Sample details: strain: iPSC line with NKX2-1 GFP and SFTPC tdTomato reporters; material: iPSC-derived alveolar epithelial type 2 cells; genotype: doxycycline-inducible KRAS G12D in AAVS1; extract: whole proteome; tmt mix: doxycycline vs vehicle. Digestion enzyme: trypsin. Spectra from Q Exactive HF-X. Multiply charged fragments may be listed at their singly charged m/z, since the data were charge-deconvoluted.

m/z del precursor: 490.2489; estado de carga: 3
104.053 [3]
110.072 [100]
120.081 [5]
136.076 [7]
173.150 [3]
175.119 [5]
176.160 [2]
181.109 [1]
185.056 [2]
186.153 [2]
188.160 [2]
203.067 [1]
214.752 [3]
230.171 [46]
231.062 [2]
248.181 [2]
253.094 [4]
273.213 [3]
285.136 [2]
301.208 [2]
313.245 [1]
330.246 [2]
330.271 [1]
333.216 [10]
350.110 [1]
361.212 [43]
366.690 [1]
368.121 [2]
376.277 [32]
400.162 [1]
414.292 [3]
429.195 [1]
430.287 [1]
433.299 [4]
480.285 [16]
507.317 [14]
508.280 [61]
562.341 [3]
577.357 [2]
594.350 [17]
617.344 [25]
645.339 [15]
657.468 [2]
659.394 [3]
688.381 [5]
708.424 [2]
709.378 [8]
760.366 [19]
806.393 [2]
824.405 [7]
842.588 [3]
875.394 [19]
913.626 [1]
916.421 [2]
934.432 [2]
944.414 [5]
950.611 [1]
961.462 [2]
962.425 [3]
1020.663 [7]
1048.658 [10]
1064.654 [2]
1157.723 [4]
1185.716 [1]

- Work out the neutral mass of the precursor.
  Subtract 1.00728 from the m/z and multiply the result by 3: 1467.725 Da.

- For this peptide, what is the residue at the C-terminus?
  Lysine (K)

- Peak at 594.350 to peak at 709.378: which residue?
  The residue mass of aspartate (D) is 115.027, which matches the gap of 115.028.

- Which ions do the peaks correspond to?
  376.277: y1+ +K[TMT6plex]
507.317: y2+ +M
594.350: y3+ +S
709.378: y4+ +D
824.405: y5+ +D
961.462: y6+ +H
361.212: b1+ +[TMT6plex]-M
508.280: b2+ +F
645.339: b3+ +H
760.366: b4+ +D
875.394: b5+ +D
962.425: b6+ +S
806.393: y5-H2O+
429.195: b5-H2O++
944.414: b6-H2O+
333.216: a1+
480.285: a2+
617.344: a3+
934.432: a6+
185.056: DS-H2O internal
203.067: DS internal
231.062: DD internal
253.094: HD internal
285.136: FH internal
368.121: HDD internal
400.162: FHD internal
104.053: Imm-M
110.072: Imm-H
120.081: Imm-F
230.171: intact tag

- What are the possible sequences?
  [TMT6plex]-MFHDDSMK[TMT6plex]
Chance of being right: 0.99

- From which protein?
  Chromatin assembly factor 1 subunit B (CHAF1B, Q13112), residues 227 to 234.

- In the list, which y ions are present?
  y1, y2, y3, y4, y5 and y6.